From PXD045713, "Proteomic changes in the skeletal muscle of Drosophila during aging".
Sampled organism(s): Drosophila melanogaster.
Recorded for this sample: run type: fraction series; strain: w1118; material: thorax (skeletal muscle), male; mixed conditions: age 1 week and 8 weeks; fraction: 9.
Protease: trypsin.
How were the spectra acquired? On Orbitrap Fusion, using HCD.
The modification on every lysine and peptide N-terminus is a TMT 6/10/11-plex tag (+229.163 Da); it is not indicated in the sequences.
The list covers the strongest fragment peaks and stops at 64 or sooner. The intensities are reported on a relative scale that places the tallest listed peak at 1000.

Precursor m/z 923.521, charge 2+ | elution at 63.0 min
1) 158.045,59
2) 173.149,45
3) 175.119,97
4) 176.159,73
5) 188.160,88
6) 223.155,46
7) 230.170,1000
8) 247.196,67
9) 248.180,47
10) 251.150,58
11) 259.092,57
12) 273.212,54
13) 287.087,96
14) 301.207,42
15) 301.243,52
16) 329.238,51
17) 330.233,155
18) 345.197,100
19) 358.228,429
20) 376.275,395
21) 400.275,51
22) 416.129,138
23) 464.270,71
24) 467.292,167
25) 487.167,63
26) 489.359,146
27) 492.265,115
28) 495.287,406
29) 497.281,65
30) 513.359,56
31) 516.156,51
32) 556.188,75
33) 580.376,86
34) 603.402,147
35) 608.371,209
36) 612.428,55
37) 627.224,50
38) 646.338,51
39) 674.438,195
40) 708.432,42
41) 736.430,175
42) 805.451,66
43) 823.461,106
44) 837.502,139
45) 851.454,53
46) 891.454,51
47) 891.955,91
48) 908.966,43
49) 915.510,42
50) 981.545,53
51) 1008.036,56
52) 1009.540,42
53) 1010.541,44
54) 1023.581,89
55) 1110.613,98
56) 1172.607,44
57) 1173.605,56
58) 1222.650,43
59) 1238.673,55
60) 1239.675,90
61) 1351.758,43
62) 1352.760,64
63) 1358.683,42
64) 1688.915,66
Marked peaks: y1 = 376.275 | y2 = 489.359 | y3 = 603.402 | y4 = 674.438 | y5 = 837.502 | y6 = 1023.581 | y7 = 1110.613 | y8 = 1238.673 | y9 = 1351.758 | b1 = 358.228 | b2 = 495.287 | b3 = 608.371 | b4 = 736.430 | b5 = 823.461 | b6 = 1009.540 | b7 = 1172.607 | b5-H2O = 805.451 | a1 = 330.233 | a2 = 467.292 | a3 = 580.376 | a4 = 708.432 | a6 = 981.545 | HL-CO internal = 223.155 | HL internal = 251.150 | cleaved tag = 230.170 | b6 M+1 = 1010.541 | b7 M+1 = 1173.605 | y9 M+1 = 1352.760
Likeliest peptide: QHLQSWYANLK 0.99
Chemical formula: C80[13C]8H134N20[15N]2O21
Calculated mass: 1845.0303 Da
Share of listed intensity explained: 66%
Source protein: GH02075p (Tspo, Q9VPR1)
Protein positions: 33-43
Protein's organism: Drosophila melanogaster
Observed mass: 1845.027 Da
Residues the ladder does not order: none